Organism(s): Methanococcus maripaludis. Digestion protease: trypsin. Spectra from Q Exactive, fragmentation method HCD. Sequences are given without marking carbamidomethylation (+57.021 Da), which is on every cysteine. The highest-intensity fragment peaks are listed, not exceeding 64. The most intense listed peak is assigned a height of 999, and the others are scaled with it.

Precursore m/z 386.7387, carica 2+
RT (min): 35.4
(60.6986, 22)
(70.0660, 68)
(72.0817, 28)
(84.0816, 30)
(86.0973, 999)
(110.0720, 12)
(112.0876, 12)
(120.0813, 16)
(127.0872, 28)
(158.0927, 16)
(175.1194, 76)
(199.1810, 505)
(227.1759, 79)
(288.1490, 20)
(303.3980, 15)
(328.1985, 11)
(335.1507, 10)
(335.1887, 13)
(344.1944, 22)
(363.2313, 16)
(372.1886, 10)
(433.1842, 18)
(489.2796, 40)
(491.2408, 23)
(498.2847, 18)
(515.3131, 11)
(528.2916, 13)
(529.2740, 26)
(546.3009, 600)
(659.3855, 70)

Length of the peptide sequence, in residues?
Residue count: 8.

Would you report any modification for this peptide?
No, there is none to report.

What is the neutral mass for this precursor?
Result 771.463 Da; calc: (m/z − 1.00728) × 2.

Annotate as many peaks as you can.
175.1194 [y1 +R], 489.2796 [y5], 546.3009 [y6 +G], 659.3855 [y7 +L], 227.1759 [b2 +LL], 158.0927 [y1-NH3], 328.1985 [y3-NH3], 528.2916 [y6-H2O], 529.2740 [y6-NH3], 199.1810 [a2], 86.0973 [L/I immonium], 112.0876 [R-NH3 immonium]

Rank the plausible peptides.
{"LLGGSGLR": 0.95}

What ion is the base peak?
The signal at m/z 86.0973 corresponds to L/I immonium, namely the immonium ion of leucine or isoleucine.

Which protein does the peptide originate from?
5-formaminoimidazole-4-carboxamide-1-(beta)-D-ribofuranosyl 5'-monophosphate synthetase (purP, Q6LXH8), residues 131 to 138.